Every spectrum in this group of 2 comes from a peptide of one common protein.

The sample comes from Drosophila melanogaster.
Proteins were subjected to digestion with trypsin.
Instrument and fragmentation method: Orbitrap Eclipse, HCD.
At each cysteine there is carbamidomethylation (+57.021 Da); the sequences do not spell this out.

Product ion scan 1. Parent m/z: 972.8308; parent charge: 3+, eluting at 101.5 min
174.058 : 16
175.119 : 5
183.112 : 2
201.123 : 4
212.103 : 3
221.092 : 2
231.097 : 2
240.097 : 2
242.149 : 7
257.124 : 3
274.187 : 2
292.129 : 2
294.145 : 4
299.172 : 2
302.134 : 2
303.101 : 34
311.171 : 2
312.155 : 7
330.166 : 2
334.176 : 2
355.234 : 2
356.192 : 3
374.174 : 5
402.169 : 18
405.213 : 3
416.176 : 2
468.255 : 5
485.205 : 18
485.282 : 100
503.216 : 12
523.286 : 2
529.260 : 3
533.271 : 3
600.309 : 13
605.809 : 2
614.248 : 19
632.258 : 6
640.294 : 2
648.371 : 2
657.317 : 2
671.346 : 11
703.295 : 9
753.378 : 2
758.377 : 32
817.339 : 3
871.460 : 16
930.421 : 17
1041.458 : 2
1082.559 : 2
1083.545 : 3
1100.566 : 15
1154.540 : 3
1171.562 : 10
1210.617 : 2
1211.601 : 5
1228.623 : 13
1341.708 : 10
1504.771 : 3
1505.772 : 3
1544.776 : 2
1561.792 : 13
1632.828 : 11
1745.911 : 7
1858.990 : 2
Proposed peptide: (ac)-MEVTEANLQLLAGYLQQTLSADPNVR
Confidence: 0.99
Peaks accounted for: b1 (174.06), y1 (175.12), internal VT-H2O (183.11), internal VT (201.12), internal PN (212.10), internal GY (221.09), internal TE (231.10), internal LQ (242.15), internal QQ (257.12), y2 (274.19), internal AGY (292.13), internal ANL (299.17), internal TEA (302.13), b2 (303.10), internal PNV (311.17), internal EVT-H2O (312.16), internal EVT (330.17), internal GYL (334.18), internal LQL (355.23), internal NLQ (356.19), a3 (374.17), b3 (402.17), internal YLQ (405.21), internal TEAN (416.18), y4-NH3 (468.26), b4-H2O (485.21), y4 (485.28), b4 (503.22), internal YLQQ (533.27), y5 (600.31), y11-H2O 2+ (605.81), b5-H2O (614.25), b5 (632.26), y6 (671.35), b6 (703.30), y7 (758.38), b7 (817.34), y8 (871.46), b8 (930.42), b9-NH3 (1041.46), y10-H2O (1082.56), y10-NH3 (1083.55), y10 (1100.57), b10-NH3 (1154.54), b10 (1171.56), y11-H2O (1210.62), y11-NH3 (1211.60), y11 (1228.62), y12 (1341.71), y13 (1504.77), y13 13C (1505.77), y14-NH3 (1544.78), y14 (1561.79), y15 (1632.83), y16 (1745.91), y17 (1858.99)

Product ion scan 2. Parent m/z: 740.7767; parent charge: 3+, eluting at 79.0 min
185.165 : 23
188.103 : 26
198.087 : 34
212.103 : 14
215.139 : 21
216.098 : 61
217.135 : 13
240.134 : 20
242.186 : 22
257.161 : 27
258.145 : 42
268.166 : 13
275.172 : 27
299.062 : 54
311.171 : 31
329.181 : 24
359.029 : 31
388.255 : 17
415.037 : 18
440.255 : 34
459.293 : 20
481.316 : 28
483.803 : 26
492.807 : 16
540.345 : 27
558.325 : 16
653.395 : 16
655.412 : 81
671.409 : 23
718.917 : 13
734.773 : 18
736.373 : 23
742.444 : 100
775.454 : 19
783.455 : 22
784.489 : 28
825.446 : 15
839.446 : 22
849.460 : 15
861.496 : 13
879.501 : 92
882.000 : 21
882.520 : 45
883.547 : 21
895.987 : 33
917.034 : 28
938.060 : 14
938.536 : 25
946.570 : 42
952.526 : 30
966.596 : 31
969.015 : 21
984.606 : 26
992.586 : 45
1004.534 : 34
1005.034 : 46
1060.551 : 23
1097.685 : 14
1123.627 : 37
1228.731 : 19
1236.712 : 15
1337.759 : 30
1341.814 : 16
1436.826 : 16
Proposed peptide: NTIKTLIVTLMLHSPVALQK
Confidence: 0.99
Peaks accounted for: a2 (188.10), b2-H2O (198.09), internal TI (215.14), b2 (216.10), internal IK (242.19), y2-H2O (257.16), y2-NH3 (258.15), internal PVA (268.17), y2 (275.17), b3-H2O (311.17), b3 (329.18), y3 (388.26), y8 2+ (440.26), y4 (459.29), b9-H2O 2+ (483.80), b9 2+ (492.81), b10-H2O 2+ (540.35), b5 (558.33), b6-H2O (653.40), y6 (655.41), b6 (671.41), y13 2+ (718.92), precursor-H2O 3+ (734.77), y7 (742.44), y14 2+ (775.45), b14 2+ (783.46), b7 (784.49), y8-H2O (861.50), y8 (879.50), y16 2+ (882.52), b17 2+ (917.03), y17-NH3 2+ (938.06), y17 2+ (946.57), b9-H2O (966.60), b9 (984.61), y9 (992.59), b10 (1097.69), y10 (1123.63), b11 (1228.73), y11 (1236.71), y12 (1337.76), b12 (1341.81), y13 (1436.83)

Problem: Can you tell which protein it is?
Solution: Exportin-2 (Cse1, Q9XZU1).

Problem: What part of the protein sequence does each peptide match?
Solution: MEVTEANLQLLAGYLQQTLSADPNVR (1-26), NTIKTLIVTLMLHSPVALQK (93-112).

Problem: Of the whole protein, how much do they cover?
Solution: 46/975 residues (5%).